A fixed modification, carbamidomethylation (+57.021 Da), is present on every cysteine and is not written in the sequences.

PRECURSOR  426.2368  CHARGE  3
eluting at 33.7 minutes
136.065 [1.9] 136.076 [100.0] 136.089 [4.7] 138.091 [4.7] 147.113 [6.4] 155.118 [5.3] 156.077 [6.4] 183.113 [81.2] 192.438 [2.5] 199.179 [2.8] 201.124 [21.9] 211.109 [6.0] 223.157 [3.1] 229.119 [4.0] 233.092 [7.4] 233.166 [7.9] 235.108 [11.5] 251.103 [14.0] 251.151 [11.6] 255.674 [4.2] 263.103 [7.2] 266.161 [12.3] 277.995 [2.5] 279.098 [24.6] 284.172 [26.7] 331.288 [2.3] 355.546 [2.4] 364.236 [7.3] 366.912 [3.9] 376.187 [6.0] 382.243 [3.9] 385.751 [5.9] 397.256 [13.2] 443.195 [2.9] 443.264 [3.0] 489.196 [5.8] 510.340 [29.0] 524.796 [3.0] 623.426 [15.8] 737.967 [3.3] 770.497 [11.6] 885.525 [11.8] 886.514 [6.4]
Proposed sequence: EVYDFILLHK (prob. 99%)
Mods: none
Calculated mass: 1275.6863 Da
Matched intensity: 71%
Bond coverage: 8 of 9
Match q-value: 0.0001
Precursor neutral mass: 1275.689 Da
Residues whose order the peaks leave open: E1-V2
Ion assignments: 136.08 immonium Y, 147.11 y1, 201.12 a2, 211.11 b2-H2O, 223.16 internal LH-CO, 229.12 b2, 235.11 internal DF-CO, 251.10 internal YD-CO, 251.15 internal LH, 255.67 y4++, 263.10 internal DF, 266.16 y2-H2O, 279.10 internal YD, 284.17 y2, 364.24 internal LLH, 376.19 internal DFI, 385.75 y6++, 397.26 y3, 443.26 y7++, 489.20 b4-H2O, 510.34 y4, 524.80 y8++, 623.43 y5, 770.50 y6, 885.53 y7

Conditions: The sample: organism: Plasmodium falciparum; strain: NF54; extract: streptavidin pull-down of biotinylated proteins; method: nanoLC-MS/MS Orbitrap Exploris 480 DDA positive mode. Digestion enzyme: trypsin. Fragmentation used: HCD.